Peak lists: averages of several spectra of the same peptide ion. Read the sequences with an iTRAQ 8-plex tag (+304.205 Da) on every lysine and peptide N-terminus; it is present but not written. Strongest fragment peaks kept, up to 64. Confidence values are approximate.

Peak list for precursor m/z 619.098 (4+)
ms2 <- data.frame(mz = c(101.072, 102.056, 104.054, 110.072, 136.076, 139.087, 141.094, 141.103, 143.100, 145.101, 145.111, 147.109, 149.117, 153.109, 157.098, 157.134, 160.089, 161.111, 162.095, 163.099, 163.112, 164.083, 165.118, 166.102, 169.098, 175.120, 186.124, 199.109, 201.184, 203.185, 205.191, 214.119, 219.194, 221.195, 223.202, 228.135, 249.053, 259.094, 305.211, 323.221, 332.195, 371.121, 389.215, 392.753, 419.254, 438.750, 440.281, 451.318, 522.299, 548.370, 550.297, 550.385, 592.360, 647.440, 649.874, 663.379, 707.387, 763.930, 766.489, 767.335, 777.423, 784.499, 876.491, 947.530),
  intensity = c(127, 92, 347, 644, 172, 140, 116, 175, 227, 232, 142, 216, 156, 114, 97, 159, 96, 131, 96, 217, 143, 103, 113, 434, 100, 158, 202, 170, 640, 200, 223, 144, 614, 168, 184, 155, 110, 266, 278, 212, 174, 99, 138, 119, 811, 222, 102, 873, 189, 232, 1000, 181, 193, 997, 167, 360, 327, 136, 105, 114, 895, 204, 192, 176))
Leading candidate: NMINVALN(+0.98)N(+0.98)GTLQHPVK
Assignment confidence: 99%
Source protein: Small ribosomal subunit protein uS5 (rpsE, P0A7W1); Residues whose order the peaks leave open: G10-Q13
Labelled peaks: 101.072 (Imm-Q), 104.054 (Imm-M), 110.072 (Imm-H), 186.124 (internal NV-CO), 214.119 (internal NV), 228.135 (internal IN), 305.211 (cleaved tag), 392.753 (y4²⁺), 419.254 (b1), 451.318 (y1), 522.299 (a2), 550.297 (b2), 550.385 (y2), 592.360 (y8²⁺), 647.440 (y3), 649.874 (y9²⁺), 663.379 (b3), 707.387 (y10²⁺), 763.930 (y11²⁺), 766.489 (y4-H2O), 777.423 (b4), 784.499 (y4), 876.491 (b5), 947.530 (b6)

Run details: The sample is from Escherichia coli. Tandem mass spectra were obtained by HCD.